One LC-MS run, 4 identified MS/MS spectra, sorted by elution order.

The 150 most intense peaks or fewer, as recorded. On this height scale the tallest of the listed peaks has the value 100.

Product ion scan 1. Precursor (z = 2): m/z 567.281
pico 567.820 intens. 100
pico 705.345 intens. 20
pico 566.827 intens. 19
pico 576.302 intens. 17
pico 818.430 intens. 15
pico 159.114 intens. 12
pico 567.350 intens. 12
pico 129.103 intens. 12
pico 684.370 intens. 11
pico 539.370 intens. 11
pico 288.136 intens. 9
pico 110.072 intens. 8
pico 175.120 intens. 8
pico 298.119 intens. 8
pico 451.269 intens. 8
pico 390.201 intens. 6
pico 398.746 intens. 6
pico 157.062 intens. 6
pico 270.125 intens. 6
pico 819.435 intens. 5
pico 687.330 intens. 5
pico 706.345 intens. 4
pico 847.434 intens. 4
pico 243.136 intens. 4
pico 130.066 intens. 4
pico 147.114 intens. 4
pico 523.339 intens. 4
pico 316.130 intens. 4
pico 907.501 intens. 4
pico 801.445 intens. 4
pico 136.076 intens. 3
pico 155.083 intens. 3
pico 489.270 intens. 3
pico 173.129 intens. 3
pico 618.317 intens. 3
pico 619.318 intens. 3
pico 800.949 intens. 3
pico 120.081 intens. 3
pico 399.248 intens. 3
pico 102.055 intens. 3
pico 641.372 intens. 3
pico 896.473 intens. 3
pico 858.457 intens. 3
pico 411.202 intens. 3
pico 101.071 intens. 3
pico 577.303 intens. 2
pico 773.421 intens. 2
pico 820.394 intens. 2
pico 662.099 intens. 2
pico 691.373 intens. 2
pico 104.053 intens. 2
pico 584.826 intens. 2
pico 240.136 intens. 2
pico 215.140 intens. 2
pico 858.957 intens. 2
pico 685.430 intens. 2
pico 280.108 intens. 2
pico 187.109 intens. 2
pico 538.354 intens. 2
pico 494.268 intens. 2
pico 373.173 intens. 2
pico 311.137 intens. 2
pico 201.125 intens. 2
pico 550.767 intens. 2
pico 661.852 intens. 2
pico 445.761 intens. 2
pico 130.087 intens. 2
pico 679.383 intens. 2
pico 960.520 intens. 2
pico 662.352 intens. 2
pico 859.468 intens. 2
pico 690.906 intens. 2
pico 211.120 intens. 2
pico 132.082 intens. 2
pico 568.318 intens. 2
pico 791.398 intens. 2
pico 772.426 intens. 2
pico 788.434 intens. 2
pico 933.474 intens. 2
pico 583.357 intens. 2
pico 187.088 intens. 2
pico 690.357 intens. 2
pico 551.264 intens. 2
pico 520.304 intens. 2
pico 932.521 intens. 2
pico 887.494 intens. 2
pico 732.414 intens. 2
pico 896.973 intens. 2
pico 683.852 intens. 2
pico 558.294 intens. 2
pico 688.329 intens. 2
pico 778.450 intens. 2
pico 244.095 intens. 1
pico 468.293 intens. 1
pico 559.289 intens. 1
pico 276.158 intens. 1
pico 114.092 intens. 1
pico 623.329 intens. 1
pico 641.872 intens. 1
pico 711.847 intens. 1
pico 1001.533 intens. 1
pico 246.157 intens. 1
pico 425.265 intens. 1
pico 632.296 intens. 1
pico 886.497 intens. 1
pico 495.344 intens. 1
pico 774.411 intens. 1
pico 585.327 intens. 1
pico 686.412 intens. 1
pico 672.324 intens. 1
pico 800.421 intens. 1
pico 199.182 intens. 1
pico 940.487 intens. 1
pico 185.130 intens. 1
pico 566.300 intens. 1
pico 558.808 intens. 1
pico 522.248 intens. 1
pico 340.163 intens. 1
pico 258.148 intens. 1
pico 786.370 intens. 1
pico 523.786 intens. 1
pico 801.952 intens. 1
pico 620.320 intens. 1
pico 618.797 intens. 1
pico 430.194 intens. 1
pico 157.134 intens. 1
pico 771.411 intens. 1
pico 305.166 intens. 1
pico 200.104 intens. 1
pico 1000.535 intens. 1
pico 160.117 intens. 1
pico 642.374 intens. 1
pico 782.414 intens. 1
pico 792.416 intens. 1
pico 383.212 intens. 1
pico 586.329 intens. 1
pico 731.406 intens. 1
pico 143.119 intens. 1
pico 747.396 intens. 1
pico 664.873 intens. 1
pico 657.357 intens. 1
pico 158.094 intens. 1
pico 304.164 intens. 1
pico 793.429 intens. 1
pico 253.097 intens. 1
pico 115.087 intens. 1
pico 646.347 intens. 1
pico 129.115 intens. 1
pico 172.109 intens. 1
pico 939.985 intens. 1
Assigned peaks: y1 (147.114), y2 (276.158), y3 (390.201), y4 (489.270), y5 (576.302), y6 (705.345), y7 (818.430), b2 (316.130), y1-H2O (129.103), y1-NH3 (130.087), y2-H2O (258.148), y3-NH3 (373.173), y5-H2O (558.294), y6-H2O (687.330), y7-H2O (800.421), b2-H2O (298.119), b3-H2O (411.202), a1 (102.055), a2 (288.136), internal ESVN (430.194), y5 iso1 (577.303), y6-H2O iso1 (688.329), y6 iso1 (706.345), y7 iso1 (819.435)
Best candidate: EWLESVNEK (confidence 99%)
Formula: C50H76N12O18 | From protein: Thymidylate kinase (tmk, A0A8S0XWQ5) | Protein positions: 121-129 | Order taken from the database: E1-W2
Likely interfering peptide: AREVLDYIR, charge 2, m/z 567.82; its peaks: y1 (175.120), y3 (451.269), y4 (566.300), y5 (679.383), b6 (684.370), y6 (778.450), b7 (847.434), b8 (960.520)

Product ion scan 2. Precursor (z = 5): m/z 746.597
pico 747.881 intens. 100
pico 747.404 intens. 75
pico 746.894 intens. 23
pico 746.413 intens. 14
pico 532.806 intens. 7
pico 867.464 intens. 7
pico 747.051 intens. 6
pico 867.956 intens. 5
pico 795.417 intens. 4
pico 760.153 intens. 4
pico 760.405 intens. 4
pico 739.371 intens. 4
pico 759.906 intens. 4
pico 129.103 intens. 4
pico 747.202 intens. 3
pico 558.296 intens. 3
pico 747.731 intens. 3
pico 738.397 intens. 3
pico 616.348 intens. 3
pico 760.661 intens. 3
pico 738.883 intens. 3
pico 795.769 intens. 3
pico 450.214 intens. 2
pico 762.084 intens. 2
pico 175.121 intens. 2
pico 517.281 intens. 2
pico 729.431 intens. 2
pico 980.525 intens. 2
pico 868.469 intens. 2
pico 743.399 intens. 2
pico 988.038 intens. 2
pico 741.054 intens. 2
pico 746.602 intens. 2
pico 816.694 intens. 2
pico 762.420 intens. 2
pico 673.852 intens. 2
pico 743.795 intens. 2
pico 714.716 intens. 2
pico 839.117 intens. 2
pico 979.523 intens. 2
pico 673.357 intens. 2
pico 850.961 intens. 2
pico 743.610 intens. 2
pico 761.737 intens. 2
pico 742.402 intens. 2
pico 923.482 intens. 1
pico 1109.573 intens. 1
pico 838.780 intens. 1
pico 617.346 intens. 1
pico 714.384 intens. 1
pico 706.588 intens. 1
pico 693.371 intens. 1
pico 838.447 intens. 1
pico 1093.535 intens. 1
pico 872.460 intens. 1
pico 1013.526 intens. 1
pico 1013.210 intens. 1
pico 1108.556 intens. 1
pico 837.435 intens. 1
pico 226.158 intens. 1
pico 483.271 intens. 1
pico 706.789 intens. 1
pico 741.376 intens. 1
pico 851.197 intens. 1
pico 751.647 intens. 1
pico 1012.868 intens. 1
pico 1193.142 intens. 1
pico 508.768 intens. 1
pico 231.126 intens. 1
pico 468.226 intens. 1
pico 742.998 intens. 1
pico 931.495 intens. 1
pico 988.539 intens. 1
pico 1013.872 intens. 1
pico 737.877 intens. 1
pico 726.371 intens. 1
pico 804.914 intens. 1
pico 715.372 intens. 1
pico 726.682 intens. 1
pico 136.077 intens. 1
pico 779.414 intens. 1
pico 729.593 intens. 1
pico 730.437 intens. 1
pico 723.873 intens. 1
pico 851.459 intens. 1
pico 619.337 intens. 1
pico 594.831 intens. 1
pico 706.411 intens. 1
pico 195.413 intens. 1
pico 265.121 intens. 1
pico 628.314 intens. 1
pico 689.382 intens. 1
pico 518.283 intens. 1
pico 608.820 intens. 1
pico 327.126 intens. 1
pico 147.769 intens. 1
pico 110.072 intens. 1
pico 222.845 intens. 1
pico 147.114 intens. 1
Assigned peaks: y1 (175.121), y4 (517.281), y5 (616.348), y6 (729.431), y8 (979.523), y9 (1108.556), y18+++ (714.384), y20+++ (761.737), y21+++ (795.417), y22+++ (838.447), y26+++ (980.525), y27+++ (1012.868), b4 (468.226), b6 (693.371), b9++ (508.768), b10++ (558.296), b11++ (608.820), b12++ (673.357), b13++ (723.873), b30+++ (1109.573), y17-H2O++ (1013.526), b4-H2O (450.214), prec-H2O^5 (742.998), imm. H (110.072), imm. Y (136.077), y4 iso1 (518.283), y5 iso1 (617.346), b12++ iso1 (673.852), y18+++ iso1 (714.716), y6 iso1 (730.437), y22+++ iso1 (838.780), y22+++ iso2 (839.117), y27+++ iso1 (1013.210)
Best candidate: SDKHPKPPEVTETAAPLRPQPSEKESYLVNIDR (confidence 99%)
Formula: C163H262N46O54 | From protein: Uncharacterized protein (DEACI_0292, A0A8S0XAB8) | Protein positions: 152-184 | Order taken from the database: S1-H4, P5-K6, P8-E9, P16-K24, S26-Y27, I31-D32

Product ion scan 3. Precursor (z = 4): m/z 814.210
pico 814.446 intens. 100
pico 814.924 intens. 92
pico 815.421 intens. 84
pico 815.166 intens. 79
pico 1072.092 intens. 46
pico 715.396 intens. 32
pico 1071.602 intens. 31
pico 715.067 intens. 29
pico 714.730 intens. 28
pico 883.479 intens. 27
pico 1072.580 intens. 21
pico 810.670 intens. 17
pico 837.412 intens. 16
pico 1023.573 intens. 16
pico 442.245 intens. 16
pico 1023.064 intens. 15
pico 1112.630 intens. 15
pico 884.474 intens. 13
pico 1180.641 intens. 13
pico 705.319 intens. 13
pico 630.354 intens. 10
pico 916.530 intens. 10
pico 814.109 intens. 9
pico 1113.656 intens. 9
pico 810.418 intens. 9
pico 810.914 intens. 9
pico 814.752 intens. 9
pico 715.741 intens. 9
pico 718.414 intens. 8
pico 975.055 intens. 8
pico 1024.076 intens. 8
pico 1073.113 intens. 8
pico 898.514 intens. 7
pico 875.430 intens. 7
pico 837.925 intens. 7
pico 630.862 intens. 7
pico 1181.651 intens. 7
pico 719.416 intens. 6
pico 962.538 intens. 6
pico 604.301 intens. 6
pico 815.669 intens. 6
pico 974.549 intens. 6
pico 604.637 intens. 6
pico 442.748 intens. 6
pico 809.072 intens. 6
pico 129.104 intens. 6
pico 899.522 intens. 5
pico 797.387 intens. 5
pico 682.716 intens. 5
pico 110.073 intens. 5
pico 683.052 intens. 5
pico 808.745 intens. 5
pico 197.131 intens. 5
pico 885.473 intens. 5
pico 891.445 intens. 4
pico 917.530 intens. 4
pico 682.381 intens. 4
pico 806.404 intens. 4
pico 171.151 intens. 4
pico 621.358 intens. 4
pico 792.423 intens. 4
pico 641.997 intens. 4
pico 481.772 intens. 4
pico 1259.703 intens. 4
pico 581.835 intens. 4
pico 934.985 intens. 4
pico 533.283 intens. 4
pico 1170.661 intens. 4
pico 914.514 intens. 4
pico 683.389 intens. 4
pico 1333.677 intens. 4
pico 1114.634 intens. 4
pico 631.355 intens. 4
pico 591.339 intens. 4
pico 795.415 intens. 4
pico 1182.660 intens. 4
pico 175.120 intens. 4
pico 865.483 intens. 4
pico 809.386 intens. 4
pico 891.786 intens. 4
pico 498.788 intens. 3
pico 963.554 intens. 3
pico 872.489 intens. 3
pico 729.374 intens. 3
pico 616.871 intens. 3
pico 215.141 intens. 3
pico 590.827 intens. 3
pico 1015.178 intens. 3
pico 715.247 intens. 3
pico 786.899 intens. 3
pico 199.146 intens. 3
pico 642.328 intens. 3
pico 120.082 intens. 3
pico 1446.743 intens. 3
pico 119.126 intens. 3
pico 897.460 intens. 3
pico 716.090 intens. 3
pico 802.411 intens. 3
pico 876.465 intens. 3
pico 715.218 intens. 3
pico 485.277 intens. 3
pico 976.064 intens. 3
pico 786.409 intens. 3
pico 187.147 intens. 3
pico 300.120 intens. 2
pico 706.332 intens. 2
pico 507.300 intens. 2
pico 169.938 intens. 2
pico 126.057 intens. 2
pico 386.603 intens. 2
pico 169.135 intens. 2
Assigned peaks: y1 (175.120), y7 (786.409), y8 (883.479), y8++ (442.245), y9++ (498.788), y11 (1180.641), y11++ (590.827), y16++ (876.465), y18++ (974.549), y19++ (1023.064), y19+++ (682.381), y20++ (1071.602), y20+++ (714.730), b2 (199.146), b6 (718.414), b8 (916.530), b10 (1112.630), y10-H2O++ (533.283), y24-H2O++ (1259.703), b8-H2O (898.514), a2 (171.151), internal DPS (300.120), y8++ iso1 (442.748), y19+++ iso1 (682.716), y19+++ iso2 (683.052), y19+++ iso3 (683.389), y20+++ iso1 (715.067), y20+++ iso2 (715.396), b6 iso1 (719.416), b8-H2O iso1 (899.522), b8 iso1 (917.530), y18++ iso1 (975.055), y19++ iso1 (1023.573), y19++ iso2 (1024.076), y11 iso1 (1181.651), y11 iso2 (1182.660)
Best candidate: VVIKDYPTPVPPPVQTVKDPSLPAGQQQVR (confidence 90%)
Formula: C148H241N39O43 | From protein: G5 domain protein (DEACI_0788, A0A8S0VYA3) | Protein positions: 425-454 | Order taken from the database: I3-Y6, P7-T8, P9-V10, P13-V14, Q15-D19, P20-S21, A24-V29

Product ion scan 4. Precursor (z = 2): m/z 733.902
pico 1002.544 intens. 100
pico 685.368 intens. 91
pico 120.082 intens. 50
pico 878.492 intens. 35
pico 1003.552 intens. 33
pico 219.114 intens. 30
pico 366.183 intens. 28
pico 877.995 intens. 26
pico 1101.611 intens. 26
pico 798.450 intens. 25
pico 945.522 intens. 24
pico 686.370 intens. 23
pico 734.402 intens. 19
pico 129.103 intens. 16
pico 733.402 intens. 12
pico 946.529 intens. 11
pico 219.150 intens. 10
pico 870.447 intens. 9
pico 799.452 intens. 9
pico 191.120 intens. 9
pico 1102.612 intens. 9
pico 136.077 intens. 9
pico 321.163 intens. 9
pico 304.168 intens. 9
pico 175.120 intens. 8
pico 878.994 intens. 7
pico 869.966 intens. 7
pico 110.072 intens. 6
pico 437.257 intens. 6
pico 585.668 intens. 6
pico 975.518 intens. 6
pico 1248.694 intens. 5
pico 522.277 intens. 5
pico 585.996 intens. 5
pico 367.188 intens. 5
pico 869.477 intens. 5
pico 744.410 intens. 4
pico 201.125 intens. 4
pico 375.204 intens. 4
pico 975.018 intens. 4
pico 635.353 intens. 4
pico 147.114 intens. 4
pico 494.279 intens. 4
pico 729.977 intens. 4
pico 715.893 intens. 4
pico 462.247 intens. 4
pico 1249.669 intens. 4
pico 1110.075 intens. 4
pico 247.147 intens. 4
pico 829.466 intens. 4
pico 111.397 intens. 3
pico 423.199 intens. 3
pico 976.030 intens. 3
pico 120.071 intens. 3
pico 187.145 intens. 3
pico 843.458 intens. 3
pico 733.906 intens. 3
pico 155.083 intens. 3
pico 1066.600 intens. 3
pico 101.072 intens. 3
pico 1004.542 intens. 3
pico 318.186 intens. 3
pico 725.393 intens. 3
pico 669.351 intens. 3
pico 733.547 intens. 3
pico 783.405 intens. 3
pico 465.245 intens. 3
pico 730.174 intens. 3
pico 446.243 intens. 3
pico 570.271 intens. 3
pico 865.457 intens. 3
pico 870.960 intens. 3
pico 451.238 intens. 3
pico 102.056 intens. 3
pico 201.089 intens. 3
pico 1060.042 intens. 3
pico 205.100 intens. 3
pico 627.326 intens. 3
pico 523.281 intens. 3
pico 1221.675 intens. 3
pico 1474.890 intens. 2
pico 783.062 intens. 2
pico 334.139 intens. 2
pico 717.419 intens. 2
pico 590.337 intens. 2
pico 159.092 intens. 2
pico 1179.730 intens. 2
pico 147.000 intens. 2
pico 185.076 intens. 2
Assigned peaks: y1 (175.120), y2 (304.168), y3 (375.204), y4 (446.243), y7 (685.368), y8 (798.450), y9 (945.522), y10 (1002.544), y11 (1101.611), y12 (1248.694), b2 (219.114), b3 (366.183), b4 (465.245), b5 (522.277), b6 (669.351), a2 (191.120), a4 (437.257), a5 (494.279), prec-NH3++ (725.393), internal AE (201.089), internal GF (205.100), internal FV-CO (219.150), internal FV (247.147), internal AFV (318.186), internal FVGF (451.238), imm. E (102.056), imm. F (120.082), b3 iso1 (367.188), b5 iso1 (523.281), y7 iso1 (686.370), y8 iso1 (799.452), y9 iso1 (946.529), y10 iso1 (1003.552), y11 iso1 (1102.612)
Best candidate: FAFVGFLPAAAAER (confidence 99%)
Formula: C71H103N17O17 | From protein: Ribosomal RNA small subunit methyltransferase I (rsmI, A0A8S0W6I1) | Protein positions: 132-145 | Order taken from the database: F1-A2, P8-A10

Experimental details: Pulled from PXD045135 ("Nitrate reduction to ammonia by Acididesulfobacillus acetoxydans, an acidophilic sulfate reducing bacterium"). Material from Acididesulfobacillus acetoxydans was analysed. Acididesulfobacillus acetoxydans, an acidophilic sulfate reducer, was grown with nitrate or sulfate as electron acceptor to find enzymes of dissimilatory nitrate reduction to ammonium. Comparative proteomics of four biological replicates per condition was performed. Sample conditions: strain: DSM 29876; material: cells; medium: anoxic basal medium with glycerol and yeast extract; time: mid-exponential phase; treatment: nitrate as electron acceptor (20 mM nitrate). Proteolytic enzyme: trypsin. The peptide ions were fragmented by HCD; the mass spectrometer was Orbitrap Exploris 480.